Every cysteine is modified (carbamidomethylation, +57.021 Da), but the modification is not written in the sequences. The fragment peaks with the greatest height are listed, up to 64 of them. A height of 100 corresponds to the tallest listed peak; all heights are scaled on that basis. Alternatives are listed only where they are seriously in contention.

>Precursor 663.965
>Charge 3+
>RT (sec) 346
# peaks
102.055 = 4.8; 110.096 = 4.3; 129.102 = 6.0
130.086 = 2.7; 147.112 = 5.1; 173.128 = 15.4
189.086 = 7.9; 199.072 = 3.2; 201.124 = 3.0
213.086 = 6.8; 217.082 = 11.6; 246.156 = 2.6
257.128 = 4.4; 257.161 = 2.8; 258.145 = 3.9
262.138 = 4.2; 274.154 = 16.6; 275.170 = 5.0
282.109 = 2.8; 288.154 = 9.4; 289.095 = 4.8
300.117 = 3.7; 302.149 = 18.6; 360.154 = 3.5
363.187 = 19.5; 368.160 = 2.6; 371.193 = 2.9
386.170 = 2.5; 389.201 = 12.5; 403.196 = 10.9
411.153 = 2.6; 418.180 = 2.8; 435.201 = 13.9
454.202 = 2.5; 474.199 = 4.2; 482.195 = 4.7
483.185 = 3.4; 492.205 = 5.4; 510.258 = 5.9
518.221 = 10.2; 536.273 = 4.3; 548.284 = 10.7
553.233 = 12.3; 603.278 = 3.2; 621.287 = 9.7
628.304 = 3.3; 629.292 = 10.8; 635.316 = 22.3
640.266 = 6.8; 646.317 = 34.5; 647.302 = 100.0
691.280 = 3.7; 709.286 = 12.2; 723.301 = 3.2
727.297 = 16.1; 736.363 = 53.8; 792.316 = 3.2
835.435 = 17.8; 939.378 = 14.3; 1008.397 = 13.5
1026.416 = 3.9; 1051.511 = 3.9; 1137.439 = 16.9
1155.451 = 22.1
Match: SEAGHASSPDSEVTSLCQK (99%)
Modified residues: only the fixed ones
Formula: C79H128N24O34S
Calculated monoisotopic mass: 1988.8745 Da
Bond coverage: 14 of 18
Measured neutral mass: 1988.873 Da
Residues the ladder does not order: S1-E2, A3-H5, P9-D10
Peak annotations: 102.06 Imm-E, 129.10 y1-H2O, 130.09 y1-NH3, 147.11 y1, 173.13 internal-VT-CO, 189.09 a2, 199.07 b2-H2O, 201.12 internal-VT, 213.09 internal-PD, 217.08 b2, 257.16 y2-H2O, 258.15 y2-NH3, 275.17 y2, 282.11 internal-SPD-H2O, 288.15 internal-VTS, 289.10 internal-CQ, 300.12 internal-SPD, 435.20 y3, 454.20 a5, 482.20 b5, 548.28 y4, 553.23 b6, 635.32 y5, 640.27 b7, 709.29 b8-H2O, 727.30 b8, 736.36 y6, 835.44 y7, 939.38 b10, 1008.40 b11-H2O, 1026.42 b11, 1051.51 y9, 1137.44 b12-H2O, 1155.45 b12

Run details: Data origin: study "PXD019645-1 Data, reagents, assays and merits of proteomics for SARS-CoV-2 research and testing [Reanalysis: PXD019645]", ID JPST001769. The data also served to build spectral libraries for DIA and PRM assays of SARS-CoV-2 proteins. Proteolytic enzyme: trypsin. Tandem mass spectra were obtained on Orbitrap Fusion Lumos.